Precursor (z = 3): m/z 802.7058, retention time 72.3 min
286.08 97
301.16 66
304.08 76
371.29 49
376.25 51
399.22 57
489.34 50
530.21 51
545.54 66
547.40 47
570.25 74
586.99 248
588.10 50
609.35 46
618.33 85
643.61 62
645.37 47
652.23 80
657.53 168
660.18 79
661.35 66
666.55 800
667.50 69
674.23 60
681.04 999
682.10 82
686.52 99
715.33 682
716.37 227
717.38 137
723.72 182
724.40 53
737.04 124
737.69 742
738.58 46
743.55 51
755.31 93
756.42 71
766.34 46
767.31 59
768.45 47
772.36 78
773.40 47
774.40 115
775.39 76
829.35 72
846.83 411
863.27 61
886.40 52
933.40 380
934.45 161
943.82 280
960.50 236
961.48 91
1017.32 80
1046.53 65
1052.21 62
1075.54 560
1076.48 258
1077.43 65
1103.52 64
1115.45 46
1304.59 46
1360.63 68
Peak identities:
b11^2+	681.04
y12^2+	666.55
b12^2+	737.69
y6	715.33
b8	1075.54
b14^2+	846.83
y8	933.40
b8 M+1	1076.48
b9^2+	586.99
b7	960.50
y6 M+1	716.37
y13^2+	723.72
y12-H2O^2+	657.53
y8 M+1	934.45
b6	774.40
y2-H2O or b4^2+	286.08
b7 M+1	961.48
y5	618.33
b10^2+	652.23
y2	304.08
b4	570.25
b11	1360.63
b1	301.16
y9	1046.53
y10	1103.52
b18^2+	1052.21
y4-NH3	530.21
Proposed sequence: (+229.16)-APGDFGWDPMGLMSPANEER (99%)
Modified residues: a TMT 6/10/11-plex tag on the N-terminus
Molecular formula: C102[13C]4H157N26[15N]O33S2
Precursor error: -1.1 ppm
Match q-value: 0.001
Taxon: Pelagomonas calceolata

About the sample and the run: The biological material was derived from Pelagomonas calceolata. The sample: strain: CCMP1756; material: cells; medium: Aquil synthetic seawater; mixed conditions: iron replete, deplete and resupply at high and low light, day and night, plus pooled reference; fraction: 10. The digest was prepared with trypsin. Instrument used: LTQ Orbitrap Velos. Fragmentation used: CID. Low-resolution MS/MS; allow 0.5 m/z on fragment masses.